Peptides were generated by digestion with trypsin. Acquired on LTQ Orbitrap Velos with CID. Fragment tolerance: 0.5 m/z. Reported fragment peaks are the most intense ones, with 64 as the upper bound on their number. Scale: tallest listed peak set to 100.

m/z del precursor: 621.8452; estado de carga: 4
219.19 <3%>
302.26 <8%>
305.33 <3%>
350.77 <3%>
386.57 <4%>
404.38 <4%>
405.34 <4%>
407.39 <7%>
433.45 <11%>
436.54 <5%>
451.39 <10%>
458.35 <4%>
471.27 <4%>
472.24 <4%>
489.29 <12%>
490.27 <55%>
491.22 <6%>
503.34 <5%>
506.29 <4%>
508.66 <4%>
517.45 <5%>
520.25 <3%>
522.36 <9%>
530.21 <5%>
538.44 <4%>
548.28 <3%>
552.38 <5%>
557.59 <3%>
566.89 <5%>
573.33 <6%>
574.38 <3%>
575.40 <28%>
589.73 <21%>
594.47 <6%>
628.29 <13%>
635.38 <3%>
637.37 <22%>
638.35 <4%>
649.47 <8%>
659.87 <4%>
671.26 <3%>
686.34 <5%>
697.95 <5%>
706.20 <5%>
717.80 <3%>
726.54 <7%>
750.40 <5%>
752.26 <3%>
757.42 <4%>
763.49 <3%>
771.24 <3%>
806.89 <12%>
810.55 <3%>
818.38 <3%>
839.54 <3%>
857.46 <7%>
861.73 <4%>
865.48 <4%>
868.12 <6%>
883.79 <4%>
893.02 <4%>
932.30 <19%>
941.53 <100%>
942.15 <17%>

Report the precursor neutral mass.
2483.352 Da. Working: subtract the proton mass 1.00728 from the m/z, then multiply by 4.

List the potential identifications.
(itraq8)-QGLPATSDIK(itraq8)DIDSLM(ox)R (prob. 99%)

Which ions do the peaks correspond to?
b2 = 490.27, b2 iso1 = 491.22, y4 = 522.36, a3 = 575.40, y14^3+ = 628.29, y5 = 637.37, y5 iso1 = 638.35, y8^2+ = 649.47, y6 = 750.40, y10^2+ = 763.49, y11^2+ = 806.89, y7 = 865.48, y14^2+ = 941.53